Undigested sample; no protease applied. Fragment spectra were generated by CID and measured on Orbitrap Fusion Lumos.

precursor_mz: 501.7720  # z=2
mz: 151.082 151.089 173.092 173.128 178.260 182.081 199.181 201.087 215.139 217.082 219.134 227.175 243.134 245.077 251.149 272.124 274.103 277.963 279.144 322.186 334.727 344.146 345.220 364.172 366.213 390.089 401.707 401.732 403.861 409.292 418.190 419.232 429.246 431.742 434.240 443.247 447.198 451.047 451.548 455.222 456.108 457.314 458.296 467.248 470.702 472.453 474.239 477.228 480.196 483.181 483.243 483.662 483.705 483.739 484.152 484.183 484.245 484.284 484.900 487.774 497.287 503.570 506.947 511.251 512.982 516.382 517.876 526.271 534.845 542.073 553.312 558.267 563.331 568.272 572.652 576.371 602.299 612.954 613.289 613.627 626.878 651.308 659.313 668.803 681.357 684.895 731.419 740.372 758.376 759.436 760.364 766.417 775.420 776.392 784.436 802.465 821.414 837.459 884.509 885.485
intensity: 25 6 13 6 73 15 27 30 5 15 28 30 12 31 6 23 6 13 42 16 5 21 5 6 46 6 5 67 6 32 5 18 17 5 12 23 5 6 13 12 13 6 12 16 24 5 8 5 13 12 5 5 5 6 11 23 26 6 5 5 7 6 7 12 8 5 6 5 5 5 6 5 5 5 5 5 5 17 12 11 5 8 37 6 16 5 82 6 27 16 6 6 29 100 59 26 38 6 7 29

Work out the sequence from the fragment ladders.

The precursor appears at m/z 501.7720 with charge 2+; its neutral mass is 1001.529 Da.

We read the y series from the C-terminus, starting from water plus a proton (19.018):
y2 322.186: +303.168 = a gap that may be F + R (this step gives no order)
y(n) 563.331: +241.145 = a gap that may be L/I + Q (this step gives no order)
y(n) 731.419: +168.088 = a gap that may be A + P (this step gives no order)
Step from the final y ion to the whole peptide (MH+): 271.12 = a gap that may be D + R (this step gives no order)

The b series goes from the N-terminus, and its starting value is a proton (1.007):
b2 201.087: +200.080 = a gap that may be A + E, or C + P (this step gives no order)
b3 272.124: +71.037 = A
b(n) 511.251: +239.127 = residues not identified by this step
b(n) 568.272: +57.021 = G
b(n) 681.357: +113.085 = L/I
b(n) 837.459: +156.102 = R
Remaining mass between the last b ion and MH+ - H2O: 147.07 = F

Joining the ladders at b 511.251 and y 563.331: 71.04 = A

These steps get as far as <200.080>A<168.088>AGLRF, leaving the gaps open. Mass does not tell L from I, so L stands for either.

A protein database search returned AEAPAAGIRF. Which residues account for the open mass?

- AE: calculated 200.080, observed 200.080
- PA: calculated 168.090, observed 168.088
Calculated mass 1001.529 Da; observed 1001.529 Da.

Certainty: near certain
Labelled peaks: [(322.186, "y2"), (563.331, "y5"), (731.419, "y7"), (366.213, "y7++"), (401.732, "y8++"), (201.087, "b2"), (272.124, "b3"), (511.251, "b6"), (568.272, "b7"), (681.357, "b8"), (837.459, "b9"), (419.232, "b9++"), (173.092, "a2")]